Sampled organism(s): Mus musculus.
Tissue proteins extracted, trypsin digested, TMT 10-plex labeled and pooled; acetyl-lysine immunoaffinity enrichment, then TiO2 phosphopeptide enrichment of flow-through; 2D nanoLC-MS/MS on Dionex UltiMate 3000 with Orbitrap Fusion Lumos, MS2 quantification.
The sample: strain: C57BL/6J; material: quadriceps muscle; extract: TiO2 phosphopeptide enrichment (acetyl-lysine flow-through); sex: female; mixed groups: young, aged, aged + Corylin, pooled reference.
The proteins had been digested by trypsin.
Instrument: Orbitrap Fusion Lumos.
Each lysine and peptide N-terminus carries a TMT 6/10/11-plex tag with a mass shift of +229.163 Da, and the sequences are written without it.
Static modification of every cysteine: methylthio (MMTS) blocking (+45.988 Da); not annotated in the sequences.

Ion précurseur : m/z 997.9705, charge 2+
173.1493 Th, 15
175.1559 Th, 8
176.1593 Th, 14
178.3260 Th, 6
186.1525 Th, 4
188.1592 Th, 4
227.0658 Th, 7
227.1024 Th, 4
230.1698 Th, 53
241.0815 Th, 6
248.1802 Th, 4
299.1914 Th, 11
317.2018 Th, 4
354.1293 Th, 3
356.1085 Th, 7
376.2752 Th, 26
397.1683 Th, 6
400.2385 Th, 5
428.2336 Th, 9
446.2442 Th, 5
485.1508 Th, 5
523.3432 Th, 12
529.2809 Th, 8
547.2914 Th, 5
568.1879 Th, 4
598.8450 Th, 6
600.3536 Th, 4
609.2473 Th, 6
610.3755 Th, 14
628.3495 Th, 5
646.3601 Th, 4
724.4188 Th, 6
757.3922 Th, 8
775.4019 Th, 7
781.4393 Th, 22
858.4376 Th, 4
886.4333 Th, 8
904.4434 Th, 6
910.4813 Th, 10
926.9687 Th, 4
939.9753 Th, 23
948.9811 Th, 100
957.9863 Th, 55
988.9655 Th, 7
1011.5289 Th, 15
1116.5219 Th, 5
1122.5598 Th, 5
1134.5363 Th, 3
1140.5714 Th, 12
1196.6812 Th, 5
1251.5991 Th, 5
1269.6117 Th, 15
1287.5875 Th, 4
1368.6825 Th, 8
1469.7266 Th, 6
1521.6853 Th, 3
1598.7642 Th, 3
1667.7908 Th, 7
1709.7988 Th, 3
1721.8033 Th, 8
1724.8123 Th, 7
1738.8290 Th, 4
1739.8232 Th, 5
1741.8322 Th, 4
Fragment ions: y1 at 376.2752; y2 at 523.3432; y3 at 610.3755; y4 at 724.4188; y5 at 781.4393; y6 at 910.4813; y7 at 1011.5289; y8 at 1140.5714; y9 at 1269.6117; y10 at 1368.6825; y11 at 1469.7266; y12 at 1598.7642; b1 at 397.1683; y8-H2O at 1122.5598; y9-H2O at 1251.5991; b2-H3PO4 at 428.2336; b3-H3PO4 at 529.2809; b3-H2O at 609.2473; b4-H3PO4 at 628.3495; b5-H3PO4 at 757.3922; b6-H3PO4 at 886.4333; b8-H3PO4 at 1116.5219; b10-H3PO4 at 1287.5875; b12-H3PO4 at 1521.6853; precursor-H3PO4^2+ at 948.9811; precursor-H2O^2+ at 988.9655; cleaved tag at 230.1698
Rank 1: S[+79.9663]ETVEETEGNSFK
Certainty: 98%
PTMs: phosphorylation on S1 | Formula: C76[13C]8H134N17[15N]2O34P | Intensity explained: 58% | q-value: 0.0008 | Taxon: Mus musculus | Neutral mass: 1993.926 Da | Peptide ends: one end was not made by the enzyme